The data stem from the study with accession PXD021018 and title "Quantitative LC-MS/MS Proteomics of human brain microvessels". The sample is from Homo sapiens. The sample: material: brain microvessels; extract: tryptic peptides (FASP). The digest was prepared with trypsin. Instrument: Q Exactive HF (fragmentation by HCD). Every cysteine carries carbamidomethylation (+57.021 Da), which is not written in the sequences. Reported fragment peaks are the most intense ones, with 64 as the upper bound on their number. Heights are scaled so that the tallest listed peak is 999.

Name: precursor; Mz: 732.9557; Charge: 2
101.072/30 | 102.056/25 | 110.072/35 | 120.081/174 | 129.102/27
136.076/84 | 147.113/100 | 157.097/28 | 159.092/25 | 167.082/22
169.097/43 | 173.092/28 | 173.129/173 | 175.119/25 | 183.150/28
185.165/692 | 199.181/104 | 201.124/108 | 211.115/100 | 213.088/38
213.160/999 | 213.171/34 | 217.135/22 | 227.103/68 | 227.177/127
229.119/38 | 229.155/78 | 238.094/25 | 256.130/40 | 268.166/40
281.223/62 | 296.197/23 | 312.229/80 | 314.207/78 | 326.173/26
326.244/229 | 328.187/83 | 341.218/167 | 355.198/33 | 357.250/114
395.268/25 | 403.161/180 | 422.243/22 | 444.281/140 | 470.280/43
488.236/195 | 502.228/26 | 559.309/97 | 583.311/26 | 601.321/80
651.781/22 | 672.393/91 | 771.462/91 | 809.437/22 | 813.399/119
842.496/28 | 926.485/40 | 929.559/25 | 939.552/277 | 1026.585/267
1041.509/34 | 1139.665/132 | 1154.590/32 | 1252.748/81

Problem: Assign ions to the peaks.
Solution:
- 129.102: y1-H2O
- 147.113: y1
- 169.097: internal PA
- 173.129: internal LS-CO
- 185.165: a2
- 199.181: internal LL-CO
- 201.124: internal LS
- 213.160: b2
- 227.177: internal LL
- 229.119: internal ID
- 256.130: internal SPA
- 268.166: internal PAV
- 296.197: internal LLS-H2O
- 314.207: internal LLS
- 326.244: b3
- 328.187: internal VID
- 355.198: internal SPAV
- 357.250: y3
- 444.281: y4
- 470.280: y9^2
- 559.309: y5
- 583.311: internal PAVIDS
- 672.393: y6
- 771.462: y7
- 842.496: y8
- 939.552: y9
- 1026.585: y10
- 1139.665: y11
- 1252.748: y12

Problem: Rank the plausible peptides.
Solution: IVLLSPAVIDSPLK
Probability correct: 99%

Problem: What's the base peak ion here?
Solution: It is b2 at m/z 213.160: the first 2 residues (IV), charge 1+.

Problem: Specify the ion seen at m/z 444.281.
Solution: What appears at m/z 444.281 is y4, namely the last 4 residues (SPLK), charge 1+.

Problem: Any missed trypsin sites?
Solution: No, none.